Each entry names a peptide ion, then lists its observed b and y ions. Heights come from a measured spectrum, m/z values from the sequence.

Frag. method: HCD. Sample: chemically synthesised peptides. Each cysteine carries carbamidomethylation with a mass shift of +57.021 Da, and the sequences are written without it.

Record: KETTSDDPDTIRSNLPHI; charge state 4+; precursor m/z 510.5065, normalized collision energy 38
132.1019	31 y1
230.6237	2 b4++
258.1448	30 b2
269.1608	61 y2
359.1925	34 b3
366.2136	100 y3
418.7405	8 y7++
421.5666	47 y11+++
475.2825	11 y8++
479.2976	3 y4
525.8063	58 y9++
547.2722	20 b5
583.3198	78 y10++
631.8462	77 y11++
662.2991	56 b6
680.3726	4 y6
689.3597	5 y12++
777.3261	50 b7
836.4737	5 y7
1165.6324	3 y10

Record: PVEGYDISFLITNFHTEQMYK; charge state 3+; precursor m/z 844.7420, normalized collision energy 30
147.1128	18 y1
197.1284	100 b2
310.1761	28 y2
326.1711	49 b3
383.1925	15 b4
441.2166	11 y3
468.7158	9 y7++
542.2501	6 y8++
546.2559	11 b5
569.2752	10 y4
599.2715	10 y9++
649.7953	16 y10++
661.2828	26 b6
698.3178	16 y5
706.3373	16 y11++
762.8794	9 y12++
774.3668	12 b7
799.3655	26 y6
836.4136	9 y13++
861.3989	14 b8
867.4303	3 b15++
879.9296	21 y14++
936.4244	45 y7
982.4755	3 b17++
993.9851	19 y16++
1008.4673	15 b9
1046.5048	5 b18++
1083.4928	19 y8
1104.0275	16 y18++
1121.5514	14 b10
1168.5488	22 y19++
1197.5358	23 y9
1218.0830	5 y20++
1298.5834	53 y10
1411.6675	32 y11
1524.7516	14 y12
1671.8199	5 y13
1758.8519	8 y14

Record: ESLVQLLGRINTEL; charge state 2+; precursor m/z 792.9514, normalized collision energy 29
132.1019	29 y1
330.1660	53 b3
362.1922	93 y3
429.2344	21 b4
802.4418	100 y7
915.5258	79 y8
1028.6099	74 y9
1109.6677	24 b10
1156.6685	89 y10
1223.7107	22 b11
1255.7368	33 y11

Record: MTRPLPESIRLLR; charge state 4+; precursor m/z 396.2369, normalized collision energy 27
175.1190	3 y1
195.1019	1 b3++
233.0954	1 b2
243.6283	1 b4++
279.1977	1 y4++
288.2030	1 y2
300.1703	1 b5++
328.5381	9 y8+++
335.7398	1 y5++
348.6967	1 b6++
379.2558	10 y6++
389.1966	4 b3
398.5837	1 y10+++
401.2871	1 y3
413.2180	1 b7++
432.2482	1 b11+++
443.7771	12 y7++
450.6174	8 y11+++
484.2999	100 y12+++
486.2493	1 b4
492.3035	52 y8++
548.8455	1 y9++
591.3266	1 b10++
597.3719	9 y10++
599.3334	6 b5
696.3862	1 b6
983.5997	1 y8